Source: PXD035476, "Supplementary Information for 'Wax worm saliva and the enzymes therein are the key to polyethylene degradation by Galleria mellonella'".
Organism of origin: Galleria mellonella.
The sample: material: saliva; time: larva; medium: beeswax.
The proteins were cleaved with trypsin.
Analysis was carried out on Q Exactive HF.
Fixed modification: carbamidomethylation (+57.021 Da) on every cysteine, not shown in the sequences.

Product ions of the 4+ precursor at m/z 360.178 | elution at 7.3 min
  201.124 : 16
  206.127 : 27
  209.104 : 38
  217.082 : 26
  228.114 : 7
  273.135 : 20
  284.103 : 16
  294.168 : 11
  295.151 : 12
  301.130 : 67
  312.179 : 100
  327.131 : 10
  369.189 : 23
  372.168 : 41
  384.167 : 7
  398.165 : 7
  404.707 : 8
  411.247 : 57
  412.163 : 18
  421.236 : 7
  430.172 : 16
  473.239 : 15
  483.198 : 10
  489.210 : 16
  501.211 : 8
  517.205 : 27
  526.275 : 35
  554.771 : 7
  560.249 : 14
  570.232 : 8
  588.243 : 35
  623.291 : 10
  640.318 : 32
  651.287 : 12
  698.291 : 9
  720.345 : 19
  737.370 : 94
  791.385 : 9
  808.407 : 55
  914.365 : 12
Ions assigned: 201.124 is b2+, 206.127 is y3++, 209.104 is internal HA, 217.082 is internal SE, 273.135 is internal YH-CO, 294.168 is y2-H2O+, 295.151 is y2-NH3+, 301.130 is internal YH, 312.179 is y2+, 327.131 is internal PND, 369.189 is y6++, 372.168 is internal YHA, 398.165 is internal APND, 404.707 is y7++, 411.247 is y3+, 412.163 is internal EYH-H2O, 430.172 is internal EYH, 473.239 is y8++, 501.211 is internal EYHA, 517.205 is internal SEYH, 526.275 is y4+, 554.771 is y9++, 623.291 is y5-NH3+, 640.318 is y5+, 720.345 is y6-NH3+, 737.370 is y6+, 791.385 is y7-NH3+, 808.407 is y7+
Sequence: ISEYHAPNDVHR
Reliability: 0.99
Modified residues: none; Chemical formula: C62H92N20O20; Theoretical neutral mass: 1436.6797 Da; Share of listed intensity explained: 84%; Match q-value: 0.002; Precursor neutral mass: 1436.683 Da; Residues the ladder does not order: I1-S2, H11-R12